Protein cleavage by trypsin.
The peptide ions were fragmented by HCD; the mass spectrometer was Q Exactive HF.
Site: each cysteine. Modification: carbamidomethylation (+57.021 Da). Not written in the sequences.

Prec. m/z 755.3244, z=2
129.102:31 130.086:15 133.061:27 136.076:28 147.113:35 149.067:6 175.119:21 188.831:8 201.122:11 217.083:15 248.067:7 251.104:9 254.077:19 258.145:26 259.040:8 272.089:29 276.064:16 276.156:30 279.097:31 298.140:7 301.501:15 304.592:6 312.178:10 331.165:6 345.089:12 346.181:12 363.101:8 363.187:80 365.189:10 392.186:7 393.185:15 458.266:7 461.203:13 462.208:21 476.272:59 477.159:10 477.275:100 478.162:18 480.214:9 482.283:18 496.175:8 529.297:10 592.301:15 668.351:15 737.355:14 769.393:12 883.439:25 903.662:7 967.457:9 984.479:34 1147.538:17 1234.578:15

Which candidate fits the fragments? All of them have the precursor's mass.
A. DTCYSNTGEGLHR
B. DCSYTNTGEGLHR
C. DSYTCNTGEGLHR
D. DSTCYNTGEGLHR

The peptide is DCSYTNTGEGLHR (B).

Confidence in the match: 99%
What each peak is:
imm(Y): 136.076
y1: 175.119
a2: 248.067
b2: 276.064
y2: 312.178
b3-H2O: 345.089
b3: 363.101
y4: 482.283
y6: 668.351
y7: 769.393
y8: 883.439
y9-NH3: 967.457
y9: 984.479
y10: 1147.538
y11: 1234.578